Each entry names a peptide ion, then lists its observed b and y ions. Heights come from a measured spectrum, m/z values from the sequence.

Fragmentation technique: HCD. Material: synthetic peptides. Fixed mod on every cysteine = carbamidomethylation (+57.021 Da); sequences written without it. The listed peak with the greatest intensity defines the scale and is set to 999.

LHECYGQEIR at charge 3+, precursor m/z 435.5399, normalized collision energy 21
mz=175.119 int=146 (y1)
mz=209.126 int=10 (y3++)
mz=251.150 int=125 (b2)
mz=270.615 int=62 (b4++)
mz=273.156 int=94 (y4++)
mz=288.203 int=406 (y2)
mz=301.666 int=83 (y5++)
mz=352.147 int=83 (b5++)
mz=380.193 int=83 (b3)
mz=380.658 int=219 (b6++)
mz=383.198 int=52 (y6++)
mz=417.246 int=999 (y3)
mz=444.687 int=83 (b7++)
mz=509.208 int=31 (b8++)
mz=540.224 int=884 (b4)
mz=545.304 int=728 (y4)
mz=596.264 int=10 (y9++)
mz=602.326 int=656 (y5)
mz=703.287 int=270 (b5)
mz=760.308 int=239 (b6)
mz=765.389 int=21 (y6)
mz=888.367 int=62 (b7)
mz=1017.409 int=21 (b8)

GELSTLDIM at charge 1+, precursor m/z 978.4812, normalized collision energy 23
mz=263.142 int=30 (y2)
mz=300.155 int=70 (b3)
mz=378.169 int=30 (y3)
mz=387.187 int=60 (b4)
mz=488.235 int=110 (b5)
mz=491.253 int=80 (y4)
mz=592.301 int=90 (y5)
mz=601.319 int=420 (b6)
mz=679.333 int=80 (y6)
mz=716.346 int=809 (b7)
mz=792.417 int=80 (y7)
mz=829.430 int=999 (b8)

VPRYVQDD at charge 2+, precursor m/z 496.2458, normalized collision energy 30
mz=134.045 int=699 (y1)
mz=197.128 int=60 (b2)
mz=249.072 int=999 (y2)
mz=353.230 int=80 (b3)
mz=372.214 int=80 (b6++)
mz=377.130 int=150 (y3)
mz=429.727 int=240 (b7++)
mz=446.712 int=290 (y7++)
mz=516.293 int=310 (b4)
mz=615.361 int=779 (b5)
mz=743.420 int=859 (b6)
mz=795.363 int=160 (y6)
mz=858.447 int=230 (b7)
mz=892.416 int=829 (y7)

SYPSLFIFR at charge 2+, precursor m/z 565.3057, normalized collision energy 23
mz=251.103 int=90 (b2)
mz=440.258 int=999 (y7++)
mz=582.340 int=40 (y4)
mz=695.424 int=30 (y5)
mz=782.456 int=40 (y6)
mz=879.509 int=370 (y7)

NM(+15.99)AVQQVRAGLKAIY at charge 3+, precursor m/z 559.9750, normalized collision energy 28
mz=182.081 int=569 (y1)
mz=262.086 int=879 (b2)
mz=295.165 int=140 (y2)
mz=333.123 int=250 (b3)
mz=432.191 int=80 (b4)
mz=446.274 int=100 (y8++)
mz=472.243 int=20 (b8++)
mz=494.297 int=40 (y4)
mz=495.808 int=110 (y9++)
mz=536.272 int=20 (b10++)
mz=559.838 int=200 (y10++)
mz=592.814 int=20 (b11++)
mz=623.867 int=529 (y11++)
mz=656.861 int=20 (b12++)
mz=673.401 int=759 (y12++)
mz=692.380 int=70 (b13++)
mz=708.920 int=999 (y13++)
mz=735.440 int=20 (y7)
mz=748.922 int=10 (b14++)
mz=782.437 int=30 (y14++)
mz=943.478 int=30 (b8)
mz=1118.668 int=10 (y10)